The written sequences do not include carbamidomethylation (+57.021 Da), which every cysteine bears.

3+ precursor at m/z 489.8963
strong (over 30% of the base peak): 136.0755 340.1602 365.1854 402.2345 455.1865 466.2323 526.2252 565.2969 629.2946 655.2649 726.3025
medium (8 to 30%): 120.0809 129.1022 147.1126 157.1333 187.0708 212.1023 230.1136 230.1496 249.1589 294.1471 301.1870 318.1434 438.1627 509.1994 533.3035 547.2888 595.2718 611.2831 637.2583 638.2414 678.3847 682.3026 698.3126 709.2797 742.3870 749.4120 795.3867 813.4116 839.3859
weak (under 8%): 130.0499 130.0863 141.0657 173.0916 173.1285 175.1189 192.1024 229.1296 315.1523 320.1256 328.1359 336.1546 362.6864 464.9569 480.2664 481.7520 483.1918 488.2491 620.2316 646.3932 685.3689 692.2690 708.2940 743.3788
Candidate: PNQDAEALYTAM(ox)K (99%)
Calculated mass: 1466.6711 Da
Bond coverage: 11 of 12
Protein: Annexin A6 (ANXA6, P08133)
Position in protein: 22-34
Protein's organism: Homo sapiens
Measured neutral mass: 1466.667 Da
Order not fixed by the main ion series: P1-N2
Annotated peaks:
129.1022 y1-H2O
130.0863 y1-NH3
136.0755 immonium Y
147.1126 y1
173.0916 int TA
187.0708 int DA
212.1023 b2
230.1496 y2-CH4SO
294.1471 y2
301.1870 y3-CH4SO
315.1523 y5++
318.1434 int YTA-H2O
320.1256 int TAM(ox)
336.1546 int YTA
340.1602 b3
362.6864 y6-H2O++
365.1854 y3
402.2345 y4-CH4SO
438.1627 b4-NH3
455.1865 b4
466.2323 y4
483.1918 int YTAM(ox)
509.1994 b5-NH3
526.2252 b5
565.2969 y5-CH4SO
611.2831 y5-H2O
629.2946 y5
637.2583 b6-H2O
638.2414 b6-NH3
655.2649 b6
678.3847 y6-CH4SO
698.3126 a7
708.2940 b7-H2O
709.2797 b7-NH3
726.3025 b7
749.4120 y7-CH4SO
813.4116 y7
839.3859 b8

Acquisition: The material is from Homo sapiens. Precursor fragmentation: HCD.